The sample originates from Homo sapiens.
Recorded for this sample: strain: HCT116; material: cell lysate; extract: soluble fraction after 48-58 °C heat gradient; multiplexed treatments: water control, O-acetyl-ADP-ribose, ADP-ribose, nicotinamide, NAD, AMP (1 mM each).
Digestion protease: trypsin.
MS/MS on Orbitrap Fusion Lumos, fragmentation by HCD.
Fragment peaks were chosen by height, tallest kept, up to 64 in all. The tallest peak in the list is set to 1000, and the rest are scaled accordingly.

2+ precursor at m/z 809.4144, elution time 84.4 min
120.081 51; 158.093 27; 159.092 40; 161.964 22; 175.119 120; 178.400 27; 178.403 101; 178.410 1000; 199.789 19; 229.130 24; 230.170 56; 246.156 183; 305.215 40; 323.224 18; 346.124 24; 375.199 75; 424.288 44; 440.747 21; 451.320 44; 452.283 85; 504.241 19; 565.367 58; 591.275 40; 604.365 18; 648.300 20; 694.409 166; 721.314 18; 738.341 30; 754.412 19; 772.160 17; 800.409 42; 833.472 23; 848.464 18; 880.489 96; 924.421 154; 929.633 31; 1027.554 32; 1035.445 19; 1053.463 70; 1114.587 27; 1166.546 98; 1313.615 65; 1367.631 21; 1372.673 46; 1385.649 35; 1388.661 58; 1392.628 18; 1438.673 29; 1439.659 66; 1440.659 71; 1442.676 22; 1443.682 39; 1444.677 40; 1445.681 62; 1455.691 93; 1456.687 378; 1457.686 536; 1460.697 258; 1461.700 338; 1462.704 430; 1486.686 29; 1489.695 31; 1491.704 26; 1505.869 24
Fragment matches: 175.119 -> y(1) +R; 246.156 -> y(2) +A; 375.199 -> y(3) +E; 504.241 -> y(4) +E; 591.275 -> y(5) +S; 738.341 -> y(6) +F; 924.421 -> y(7) +W; 1053.463 -> y(8) +E; 1166.546 -> y(9) +L; 452.283 -> b(1) +(+304.21)-F; 565.367 -> b(2) +L; 694.409 -> b(3) +E; 880.489 -> b(4) +W; 1027.554 -> b(5) +F; 1114.587 -> b(6) +S; 1372.673 -> b(8) +EE; 158.093 -> y(1)-NH3; 229.130 -> y(2)-NH3; 721.314 -> y(6)-NH3; 1035.445 -> y(8)-H2O; 424.288 -> a(1); 800.409 -> precursor-H2O^2; 346.124 -> SEE internal; 120.081 -> F immonium; 159.092 -> W immonium; 305.215 -> whole tag
Sequence: (+304.21)-FLEWFSEEAR, 0.99
Precursor error: -1.1 ppm | Intensity explained: 28% | Protein match: Succinate-semialdehyde dehydrogenase, mitochondrial (ALDH5A1, P51649) | Location: 163-172 | Species: Homo sapiens | Cleavage: one end was not made by the enzyme | Order not shown by the fragments: none